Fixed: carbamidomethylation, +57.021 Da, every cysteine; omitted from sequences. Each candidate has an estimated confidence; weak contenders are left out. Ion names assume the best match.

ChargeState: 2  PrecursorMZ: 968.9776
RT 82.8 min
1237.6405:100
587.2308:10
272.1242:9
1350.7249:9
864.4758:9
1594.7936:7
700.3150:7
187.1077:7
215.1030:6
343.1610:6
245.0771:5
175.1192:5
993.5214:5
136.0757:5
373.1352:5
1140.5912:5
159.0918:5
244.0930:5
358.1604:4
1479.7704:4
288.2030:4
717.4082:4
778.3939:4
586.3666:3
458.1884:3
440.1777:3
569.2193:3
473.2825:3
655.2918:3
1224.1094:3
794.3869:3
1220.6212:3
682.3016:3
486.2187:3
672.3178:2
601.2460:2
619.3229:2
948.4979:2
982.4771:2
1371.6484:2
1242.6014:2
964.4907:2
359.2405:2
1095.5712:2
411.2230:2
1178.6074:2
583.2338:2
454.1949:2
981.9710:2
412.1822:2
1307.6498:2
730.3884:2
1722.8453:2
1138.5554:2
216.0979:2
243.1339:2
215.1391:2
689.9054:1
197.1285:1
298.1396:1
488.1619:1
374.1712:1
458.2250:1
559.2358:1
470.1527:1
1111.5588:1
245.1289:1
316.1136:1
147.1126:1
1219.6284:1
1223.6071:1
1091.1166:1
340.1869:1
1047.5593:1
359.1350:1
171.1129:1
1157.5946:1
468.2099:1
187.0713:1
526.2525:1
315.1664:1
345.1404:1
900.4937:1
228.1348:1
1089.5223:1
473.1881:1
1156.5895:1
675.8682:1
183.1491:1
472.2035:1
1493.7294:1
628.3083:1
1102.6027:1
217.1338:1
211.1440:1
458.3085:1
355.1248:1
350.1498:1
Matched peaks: 175.12 (y1+), 183.15 (int. LP-CO), 187.07 (int. AD), 187.11 (a2+), 211.14 (int. LP), 215.10 (b2+), 215.14 (int. EL-CO), 217.13 (int. PF-CO), 228.13 (int. LN), 243.13 (int. EL), 244.09 (int. GAD), 245.08 (int. DE), 245.13 (int. PF), 272.12 (b3+), 288.20 (y2+), 315.17 (a4+), 316.11 (int. ADE), 340.19 (int. ELP), 343.16 (b4+), 358.16 (int. DEL), 359.24 (y3+), 373.14 (int. GADE), 374.17 (int. PFE), 440.18 (b5-H2O+), 458.19 (b5+), 473.28 (y4+), 559.24 (a6+), 569.22 (b6-H2O+), 586.37 (y5+), 587.23 (b6+), 619.32 (y10++), 672.32 (a7+), 675.87 (y11++), 682.30 (b7-H2O+), 700.32 (b7+), 717.41 (y6+), 864.48 (y7+), 993.52 (y8+), 1140.59 (y9+), 1219.63 (y10-H2O+), 1220.62 (y10-NH3+), 1237.64 (y10+), 1350.72 (y11+), 1479.77 (y12+), 1594.79 (y13+), 1722.85 (y15+)
Proposed peptides:
1) DVGADELPFEFMLNALR (confidence 99%)
PTMs: none
Mass error: +0.3 ppm
Explained intensity: 75%
Cleavages seen: 15 of 16
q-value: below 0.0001

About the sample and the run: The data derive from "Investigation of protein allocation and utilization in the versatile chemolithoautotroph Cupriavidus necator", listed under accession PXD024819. The specimen is from Cupriavidus necator H16. Enzyme used for proteolysis: trypsin. How were the spectra acquired? On Q Exactive HF, using HCD.